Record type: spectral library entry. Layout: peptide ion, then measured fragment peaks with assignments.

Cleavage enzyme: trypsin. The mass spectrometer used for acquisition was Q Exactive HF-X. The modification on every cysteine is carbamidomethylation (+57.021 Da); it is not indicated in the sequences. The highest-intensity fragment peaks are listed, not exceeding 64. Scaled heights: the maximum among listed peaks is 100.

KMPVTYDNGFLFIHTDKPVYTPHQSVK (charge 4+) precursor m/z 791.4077
	[101.071, 5] Q immonium
	[102.055, 6]
	[104.053, 4] M immonium
	[110.071, 21] H immonium
	[120.081, 31] F immonium
	[129.066, 3]
	[129.102, 100] y1-18
	[130.086, 12] y1-17
	[136.076, 63] Y immonium
	[147.113, 23] y1
	[169.133, 28] internal PV-28
	[175.118, 4]
	[197.128, 14] internal PV
	[201.123, 5] internal VT
	[213.087, 7]
	[215.121, 3]
	[225.106, 5]
	[226.155, 11] internal KP
	[233.092, 6]
	[237.123, 9] internal TY-28
	[239.114, 4] internal HT
	[244.165, 60]
	[247.107, 4] internal TY-18
	[260.143, 6] b2
	[260.197, 4]
	[261.087, 3]
	[265.118, 5] internal TY
	[278.113, 5]
	[298.176, 8] internal PVT
	[303.143, 4]
	[335.134, 5]
	[341.146, 4]
	[348.195, 4] y6^2
	[389.182, 7]
	[461.273, 4] y4
	[474.737, 7]
	[576.268, 4] internal PVTYD
	[598.333, 4] y5
	[671.358, 9]
	[695.384, 18] y6
	[726.874, 4]
	[750.397, 3] y13^2
	[796.433, 5] y7
	[809.921, 4] y14-18^2
	[818.926, 10] y14^2
	[851.417, 4]
	[875.467, 4] y15^2
	[948.469, 6]
	[949.005, 7] y16^2
	[959.494, 11] y8
	[968.830, 6]
	[969.934, 7]
	[999.210, 3]
	[1005.553, 4] y17^2
	[1006.047, 6] y17^2 iso1
	[1006.451, 5]
	[1007.478, 3]
	[1047.980, 7]
	[1153.531, 5] b10
	[1155.622, 13] y10
	[1164.610, 4] y20^2
	[1222.120, 5] y21^2
	[1341.718, 4]
	[1354.178, 5] y23^2
Confidence in the match: 99%

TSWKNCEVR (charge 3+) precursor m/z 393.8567
	[102.055, 3] E immonium
	[110.071, 7]
	[115.050, 7]
	[115.087, 2]
	[116.071, 24]
	[129.102, 57]
	[130.065, 9]
	[130.086, 2]
	[132.081, 13]
	[133.043, 2] C(cam) immonium
	[136.076, 4]
	[143.081, 16]
	[143.118, 2]
	[145.061, 4]
	[147.113, 3]
	[157.133, 3]
	[158.060, 6]
	[158.092, 4] y1-17
	[159.092, 42] W immonium
	[161.092, 48] a2
	[170.060, 17]
	[171.076, 3] b2-18
	[175.119, 23] y1
	[187.086, 9]
	[189.087, 17] b2
	[223.155, 2]
	[226.118, 2]
	[246.123, 26] internal SW-28
	[257.160, 2] y2-17
	[270.160, 12]
	[274.118, 9] internal SW
	[274.187, 36] y2
	[275.081, 3] internal NC
	[288.203, 3]
	[294.120, 3]
	[298.155, 17]
	[305.136, 3]
	[306.119, 3]
	[315.181, 4] internal WK
	[323.146, 7]
	[335.106, 2]
	[366.189, 2]
	[373.178, 7]
	[385.219, 3] y3-18
	[403.202, 36] y6^2
	[403.230, 9] y3
	[404.123, 2] internal NCE
	[465.220, 2]
	[473.731, 16]
	[487.730, 5] y7-17^2
	[496.242, 17] y7^2
	[516.257, 2] internal SWKN
	[531.246, 5] y8-17^2
	[539.758, 14] y8^2
	[546.232, 2] y4-17
	[563.260, 22] y4
	[659.291, 2] y5-18
	[660.277, 11] y5-17
	[677.303, 100] y5
	[688.273, 2]
	[788.372, 6] y6-17
	[805.398, 48] y6
	[816.367, 4]
	[817.397, 5]
Confidence in the match: 99%

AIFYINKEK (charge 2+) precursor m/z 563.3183
	[110.071, 21]
	[120.081, 56] F immonium
	[129.102, 28] y1-18
	[130.086, 9] y1-17
	[133.061, 13]
	[136.076, 14] Y immonium
	[144.081, 40]
	[147.113, 12] y1
	[157.133, 100] a2
	[171.091, 11]
	[173.056, 9]
	[175.119, 6]
	[185.128, 36] b2
	[190.082, 5]
	[199.180, 21]
	[212.103, 5]
	[226.118, 7]
	[227.175, 4]
	[233.165, 4]
	[239.113, 4]
	[240.134, 5]
	[243.145, 14] internal NK
	[258.144, 6] y2-18
	[276.155, 5] y2
	[283.144, 25] internal FY-28
	[287.175, 4]
	[290.145, 4]
	[296.124, 6]
	[311.138, 14] internal FY
	[332.197, 10] b3
	[334.159, 4]
	[334.661, 6]
	[335.161, 8]
	[356.229, 4] internal INK
	[372.187, 5] internal NKE
	[397.724, 5] y6^2
	[404.249, 9] y3
	[424.223, 3] internal IFY
	[437.286, 4]
	[465.282, 7]
	[471.257, 18] y7^2
	[473.212, 4]
	[485.272, 4] internal INKE
	[501.265, 4] y4-17
	[518.293, 22] y4
	[603.312, 4]
	[604.316, 5]
	[628.236, 6]
	[631.376, 36] y5
	[645.262, 10]
	[648.333, 5]
	[667.310, 4]
	[668.315, 8]
	[669.314, 9]
	[777.401, 3]
	[794.440, 39] y6
	[795.407, 5]
	[883.366, 5]
	[900.441, 4]
	[924.480, 4] y7-17
	[937.489, 4]
	[941.508, 56] y7
	[964.429, 6]
	[994.510, 3]
Confidence in the match: 99%

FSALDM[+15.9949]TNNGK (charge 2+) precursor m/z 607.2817
	[101.071, 6]
	[110.071, 77]
	[120.080, 100] F immonium
	[129.102, 41] y1-18
	[130.086, 23] y1-17
	[136.075, 8]
	[147.112, 29] y1
	[156.076, 4]
	[157.133, 18] internal AL-28
	[159.076, 7] internal SA
	[162.091, 11]
	[167.092, 24]
	[172.115, 4]
	[175.118, 15]
	[185.128, 8] internal AL
	[187.143, 15]
	[204.134, 7] y2
	[207.112, 40] a2
	[215.138, 9]
	[217.096, 56] b2-18
	[217.136, 9]
	[221.102, 4]
	[229.117, 4] internal LD
	[230.112, 6]
	[235.107, 22] b2
	[237.134, 4]
	[240.097, 7]
	[258.144, 6]
	[288.133, 51] b3-18
	[288.201, 5]
	[290.145, 4]
	[306.143, 16] b3
	[318.175, 9] y3
	[333.211, 6]
	[341.144, 4]
	[341.163, 5]
	[398.166, 4] y7^2
	[432.218, 11] y4
	[454.709, 8] y8^2
	[506.288, 5]
	[516.240, 5] b5-18
	[533.266, 15] y5
	[562.242, 4]
	[563.273, 10]
	[579.268, 18]
	[597.807, 6]
	[616.303, 10] y6-64
	[617.291, 4] b6-64
	[652.302, 7]
	[680.301, 20] y6
	[731.329, 27] y7-64
	[745.868, 9]
	[777.316, 5] y7-18
	[795.327, 52] y7
	[802.413, 5]
	[802.911, 8]
	[844.410, 16] y8-64
	[880.412, 5]
	[908.410, 24] y8
	[915.449, 18] y9-64
	[949.437, 5]
	[979.447, 19] y9
	[1002.482, 12] y10-64
	[1066.480, 15] y10
Confidence in the match: 99%

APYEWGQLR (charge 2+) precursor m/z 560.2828
	[102.055, 10] E immonium
	[110.072, 100]
	[120.081, 34]
	[129.102, 44]
	[130.086, 12]
	[136.076, 35] Y immonium
	[141.102, 25] a2
	[147.113, 13]
	[159.076, 8]
	[159.113, 22]
	[166.097, 7]
	[169.097, 23] b2
	[175.119, 12] y1
	[185.165, 11]
	[187.108, 9]
	[195.087, 9]
	[201.123, 10]
	[204.134, 16]
	[213.160, 13]
	[217.082, 20]
	[228.105, 7]
	[233.128, 20]
	[237.134, 9]
	[239.114, 36]
	[240.135, 7]
	[261.123, 9]
	[274.187, 10]
	[303.202, 12]
	[324.145, 11]
	[348.177, 7]
	[356.172, 7]
	[386.182, 6]
	[390.165, 7] internal PYE
	[440.260, 9]
	[455.205, 9]
	[473.283, 15] y4
	[494.216, 7]
	[502.241, 9]
	[512.226, 39]
	[524.764, 9] y8^2
	[530.236, 53]
	[554.725, 13]
	[563.235, 11]
	[563.703, 7]
	[587.331, 7]
	[601.309, 12]
	[605.227, 7]
	[611.293, 16]
	[613.245, 6]
	[618.751, 16]
	[627.757, 16]
	[629.304, 27]
	[656.759, 12]
	[659.363, 39] y5
	[677.288, 11]
	[683.273, 9]
	[692.278, 15]
	[703.289, 7]
	[711.801, 14]
	[720.807, 34]
	[747.319, 18]
	[756.325, 31]
	[788.405, 37] y6
	[951.468, 48] y7
Confidence in the match: 99%

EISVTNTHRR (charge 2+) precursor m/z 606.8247
	[110.071, 14] H immonium
	[112.087, 14] R-17 immonium
	[116.071, 5]
	[127.087, 5]
	[129.102, 56]
	[130.086, 9]
	[147.113, 9]
	[157.108, 5] y1-18
	[159.112, 6] internal SV-28
	[168.336, 5]
	[170.688, 5]
	[173.129, 6]
	[175.119, 61] y1
	[186.124, 7]
	[187.108, 5] internal SV
	[197.128, 8]
	[215.139, 75] a2
	[243.133, 14] b2
	[258.145, 7]
	[294.147, 6]
	[303.440, 9]
	[312.155, 26] b3-18
	[314.195, 5] y2-17
	[330.165, 11] b3
	[333.674, 6] y5-17^2
	[343.173, 9]
	[384.199, 9] y6-17^2
	[392.712, 6] y6^2
	[403.194, 5]
	[411.225, 6] b4-18
	[442.246, 9] y7^2
	[451.250, 5] y3-17
	[468.244, 7]
	[468.279, 9] y3
	[477.251, 13] y8-17^2
	[485.762, 25] y8^2
	[533.793, 13] y9-17^2
	[542.304, 44] y9^2
	[558.788, 5]
	[567.803, 7]
	[569.325, 6] y4
	[575.807, 7]
	[576.299, 7]
	[584.811, 24]
	[588.816, 7]
	[589.305, 25]
	[597.821, 100] prec-18^2
	[598.811, 25]
	[617.287, 28]
	[666.344, 10] y5-17
	[683.371, 6] y5
	[727.368, 7] b7-18
	[767.391, 38] y6-17
	[784.417, 13] y6
	[796.404, 6]
	[866.456, 14] y7-17
	[882.431, 6] b8
	[953.487, 35] y8-17
	[970.517, 14] y8
	[1038.531, 20] b9
	[1055.565, 8]
	[1056.543, 16]
	[1068.490, 5]
	[1115.933, 7]
Confidence in the match: 99%